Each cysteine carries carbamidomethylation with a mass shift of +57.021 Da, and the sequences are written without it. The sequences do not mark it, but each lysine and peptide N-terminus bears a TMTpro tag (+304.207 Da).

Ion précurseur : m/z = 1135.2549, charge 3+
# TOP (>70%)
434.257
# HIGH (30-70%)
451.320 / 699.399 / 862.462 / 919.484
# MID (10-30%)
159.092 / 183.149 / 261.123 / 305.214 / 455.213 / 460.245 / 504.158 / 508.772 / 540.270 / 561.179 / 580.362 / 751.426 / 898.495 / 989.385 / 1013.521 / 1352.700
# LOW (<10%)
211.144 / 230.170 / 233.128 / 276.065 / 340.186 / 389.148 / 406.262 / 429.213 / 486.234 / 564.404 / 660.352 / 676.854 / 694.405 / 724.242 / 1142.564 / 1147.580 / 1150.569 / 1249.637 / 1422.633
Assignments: 305.214 = whole tag, 389.148 = internal CDL, 406.262 = a1, 434.257 = b1, 451.320 = y1, 564.404 = y2, 660.352 = b3, 1150.569 = b8, 1249.637 = b9
Peptide candidates: {"EPESFNAAVQETEAPYISIACDLIK": "90%"}
Mods: only the fixed ones | Error: -2.5 ppm | Backbone bonds with an ion: 6 of 24 | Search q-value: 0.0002 | Protein match: Reticulon-4 (Rtn4, Q9JK11) | Protein positions: 656-680 | Neutral mass: 3402.743 Da

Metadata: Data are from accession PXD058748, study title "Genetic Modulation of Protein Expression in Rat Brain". The sample is from Rattus norvegicus. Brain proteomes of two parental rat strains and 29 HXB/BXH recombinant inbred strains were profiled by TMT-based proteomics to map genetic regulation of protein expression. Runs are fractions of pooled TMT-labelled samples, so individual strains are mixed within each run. The sample: material: whole brain. Protease: trypsin. Mass spectrometer: Orbitrap Fusion. Fragmentation method: HCD.